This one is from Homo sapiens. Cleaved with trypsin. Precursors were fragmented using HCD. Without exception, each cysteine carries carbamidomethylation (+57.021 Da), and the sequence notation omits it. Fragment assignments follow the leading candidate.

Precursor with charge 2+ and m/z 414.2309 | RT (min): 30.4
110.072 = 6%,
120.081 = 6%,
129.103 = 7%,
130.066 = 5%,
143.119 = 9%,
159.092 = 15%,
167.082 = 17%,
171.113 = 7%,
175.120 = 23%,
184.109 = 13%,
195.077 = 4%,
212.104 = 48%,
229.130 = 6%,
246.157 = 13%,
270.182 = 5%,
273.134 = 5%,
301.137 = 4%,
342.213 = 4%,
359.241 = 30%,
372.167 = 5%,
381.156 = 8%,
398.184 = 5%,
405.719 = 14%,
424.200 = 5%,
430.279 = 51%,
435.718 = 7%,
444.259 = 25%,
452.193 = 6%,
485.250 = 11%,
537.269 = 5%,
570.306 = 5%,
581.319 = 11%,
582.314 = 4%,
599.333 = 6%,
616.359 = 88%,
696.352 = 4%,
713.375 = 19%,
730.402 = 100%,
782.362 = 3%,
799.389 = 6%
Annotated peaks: 175.120 -> y1; 246.157 -> y2; 359.241 -> y3; 430.279 -> y4; 616.359 -> y5; 730.402 -> y6; 212.104 -> b2; 398.184 -> b3; 229.130 -> y2-NH3; 342.213 -> y3-NH3; 599.333 -> y5-NH3; 713.375 -> y6-NH3; 195.077 -> b2-NH3; 381.156 -> b3-NH3; 452.193 -> b4-NH3; 184.109 -> a2; 405.719 -> prec-NH3 2+; 372.167 -> int(NWA); 485.250 -> int(NWAL); 159.092 -> immonium W
Candidate: PNWALAR [0.99]
Formula: C38H58N12O9; Calculated monoisotopic mass: 826.4450 Da; Precursor mass error: +2.7 ppm; Intensity explained: 77%; Protein: E3 ubiquitin-protein ligase TRIM4 (TRIM4, Q9C037); Organism: Homo sapiens; Order not fixed by the main ion series: none